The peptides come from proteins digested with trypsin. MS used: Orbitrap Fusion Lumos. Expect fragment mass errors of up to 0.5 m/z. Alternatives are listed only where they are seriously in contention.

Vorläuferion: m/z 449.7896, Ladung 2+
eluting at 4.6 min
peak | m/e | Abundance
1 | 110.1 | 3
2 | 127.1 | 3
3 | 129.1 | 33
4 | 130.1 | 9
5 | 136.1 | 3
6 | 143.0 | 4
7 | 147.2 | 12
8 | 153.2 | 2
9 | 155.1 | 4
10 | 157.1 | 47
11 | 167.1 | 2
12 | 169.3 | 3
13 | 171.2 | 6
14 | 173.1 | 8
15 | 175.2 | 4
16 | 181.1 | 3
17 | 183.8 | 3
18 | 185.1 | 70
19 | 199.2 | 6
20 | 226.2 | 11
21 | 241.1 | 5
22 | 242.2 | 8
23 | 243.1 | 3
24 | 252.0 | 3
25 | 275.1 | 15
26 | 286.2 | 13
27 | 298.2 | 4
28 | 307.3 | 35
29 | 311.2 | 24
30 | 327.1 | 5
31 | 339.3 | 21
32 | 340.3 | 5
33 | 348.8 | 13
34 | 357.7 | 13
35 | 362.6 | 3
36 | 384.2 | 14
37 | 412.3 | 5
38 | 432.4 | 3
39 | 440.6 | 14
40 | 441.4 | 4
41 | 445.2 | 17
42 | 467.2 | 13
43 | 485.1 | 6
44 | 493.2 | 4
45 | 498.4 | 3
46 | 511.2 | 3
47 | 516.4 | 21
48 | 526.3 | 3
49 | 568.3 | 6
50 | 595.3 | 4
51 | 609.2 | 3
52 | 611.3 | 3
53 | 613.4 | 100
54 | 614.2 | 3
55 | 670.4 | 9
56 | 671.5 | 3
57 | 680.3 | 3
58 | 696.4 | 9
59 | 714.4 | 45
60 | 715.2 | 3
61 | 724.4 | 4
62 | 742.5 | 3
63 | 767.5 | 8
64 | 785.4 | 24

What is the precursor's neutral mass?
The value is 897.565 Da, the product of (m/z − 1.00728) and 2.

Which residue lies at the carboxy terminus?
It is lysine (K).

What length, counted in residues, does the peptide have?
Residue count: 9.

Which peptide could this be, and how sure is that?
LATPAGLKK (0.99)

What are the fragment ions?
{"y(1)-H2O": 129.1, "y(1)": 147.2, "a(2)": 157.1, "b(2)-H2O": 167.1, "b(2)": 185.1, "y(2)": 275.1, "b(3)": 286.2, "y(6)^2": 307.3, "y(7)-H2O^2": 348.8, "y(7)^2": 357.7, "y(8)-H2O^2": 384.2, "parent-H2O^2": 440.6, "y(4)": 445.2, "b(6)-H2O": 493.2, "y(5)-H2O": 498.4, "b(6)": 511.2, "y(5)": 516.4, "y(6)-H2O": 595.3, "y(6)": 613.4, "y(7)-H2O": 696.4, "y(7)": 714.4, "y(7) M+1": 715.2, "a(8)": 724.4, "y(8)-H2O": 767.5, "y(8)": 785.4}

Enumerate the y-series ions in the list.
y1, y2, y4, y5, y6, y7 and y8.